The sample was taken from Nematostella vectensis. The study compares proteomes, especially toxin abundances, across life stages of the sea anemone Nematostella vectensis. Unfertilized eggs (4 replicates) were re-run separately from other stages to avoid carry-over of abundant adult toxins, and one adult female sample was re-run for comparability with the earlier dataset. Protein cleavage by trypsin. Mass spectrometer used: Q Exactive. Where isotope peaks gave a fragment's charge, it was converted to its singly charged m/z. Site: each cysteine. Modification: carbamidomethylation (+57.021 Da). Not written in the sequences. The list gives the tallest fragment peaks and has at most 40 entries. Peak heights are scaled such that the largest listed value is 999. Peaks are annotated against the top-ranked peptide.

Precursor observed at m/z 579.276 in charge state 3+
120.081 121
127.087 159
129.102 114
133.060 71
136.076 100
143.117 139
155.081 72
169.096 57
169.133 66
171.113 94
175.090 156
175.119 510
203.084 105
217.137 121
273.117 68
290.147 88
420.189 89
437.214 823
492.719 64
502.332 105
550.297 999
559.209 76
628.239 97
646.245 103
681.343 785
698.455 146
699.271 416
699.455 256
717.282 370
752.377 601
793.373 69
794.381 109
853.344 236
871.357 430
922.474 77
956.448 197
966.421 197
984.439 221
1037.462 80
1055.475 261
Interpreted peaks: imm. F (120.081), internal PG-CO (127.087), imm. Y (136.076), internal GL-CO (143.117), internal PG (155.081), internal AP (169.096), internal GL (171.113), internal AM-CO (175.090), y1 (175.119), internal AM (203.084), y2-NH3 (273.117), y2 (290.147), y3-NH3 (420.189), y3 (437.214), b9^2+ (492.719), y4 (550.297), b4 (559.209), b5-H2O (628.239), b5 (646.245), y5 (681.343), b6-H2O (699.271), b6 (717.282), y6 (752.377), b8-H2O (853.344), b8 (871.357), y8 (922.474), a9 (956.448), b9-H2O (966.421), b9 (984.439), b10-H2O (1037.462), b10 (1055.475)
Top hit: EEYHSAPGLAMLFDR (very high)
Modifications: none
Molecular formula: C77H114N20O24S
Explained intensity: 88%
Backbone bonds with an ion: 11 of 14
Taxon: Nematostella vectensis
Measured neutral mass: 1734.806 Da
Stretches of unproven order: E1-H4